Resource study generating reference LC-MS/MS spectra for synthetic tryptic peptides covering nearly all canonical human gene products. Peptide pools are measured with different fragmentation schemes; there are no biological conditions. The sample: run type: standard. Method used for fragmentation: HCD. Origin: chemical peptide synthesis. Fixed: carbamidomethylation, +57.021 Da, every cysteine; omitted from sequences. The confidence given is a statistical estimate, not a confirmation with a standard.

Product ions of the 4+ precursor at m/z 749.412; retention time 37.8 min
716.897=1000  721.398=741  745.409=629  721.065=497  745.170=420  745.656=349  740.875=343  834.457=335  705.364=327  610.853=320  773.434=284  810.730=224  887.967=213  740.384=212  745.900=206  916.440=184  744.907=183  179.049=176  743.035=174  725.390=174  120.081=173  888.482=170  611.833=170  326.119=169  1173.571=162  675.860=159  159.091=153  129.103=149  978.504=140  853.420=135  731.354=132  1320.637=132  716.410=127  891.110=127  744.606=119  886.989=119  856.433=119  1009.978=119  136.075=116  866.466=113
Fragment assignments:
* 610.853 = y10++
* 773.434 = y13++ +PLD
* 886.989 = y15++ +QV
* 721.065 = y19+++
* 834.457 = b9+
* 611.833 = b13++
* 675.860 = b14++ +Q
* 725.390 = b15++ +V
* 887.967 = b18++ +PLD
* 745.409 = b8-H2O+
* 744.907 = parent-H2O++++
* 136.075 = Imm-Y
* 721.398 = y19+++ iso1
Potential peptides: {"GQGRPGPLAPGPHQVPLDLVSRMKPYAR": "60%"}